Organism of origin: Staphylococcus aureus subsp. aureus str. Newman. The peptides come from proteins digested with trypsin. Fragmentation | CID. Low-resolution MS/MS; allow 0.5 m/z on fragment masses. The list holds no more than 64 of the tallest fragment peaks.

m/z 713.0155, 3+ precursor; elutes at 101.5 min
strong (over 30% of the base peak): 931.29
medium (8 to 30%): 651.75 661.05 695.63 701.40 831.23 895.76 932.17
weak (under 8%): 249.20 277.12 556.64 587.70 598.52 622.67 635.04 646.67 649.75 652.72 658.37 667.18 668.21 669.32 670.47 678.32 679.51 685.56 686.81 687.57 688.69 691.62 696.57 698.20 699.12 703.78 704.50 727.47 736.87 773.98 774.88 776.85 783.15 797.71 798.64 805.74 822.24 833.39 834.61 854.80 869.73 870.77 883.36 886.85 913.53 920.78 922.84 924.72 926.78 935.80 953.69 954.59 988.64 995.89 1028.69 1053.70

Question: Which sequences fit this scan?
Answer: FEAENLIEQHQAENWLR(+10.01)
Probability correct: 99%
Alternatives: -

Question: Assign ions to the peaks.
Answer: 931.29 (y15^2), 831.23 (y13^2), 661.05 (y10^2), 895.76 (y14^2), 704.50 (b6), 798.64 (y6), 598.52 (y4), 727.47 (y5)

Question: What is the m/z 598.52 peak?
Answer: Ion y4 is the peak at m/z 598.52: the last 4 residues (NWLR), charge 1+.

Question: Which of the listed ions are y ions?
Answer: y4, y5, y6, y10, y13, y14 and y15.

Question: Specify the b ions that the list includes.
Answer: b6.

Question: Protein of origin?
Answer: protein-serine/threonine phosphatase (NWMN_1129, A0A0H3K886), residues 60 to 76.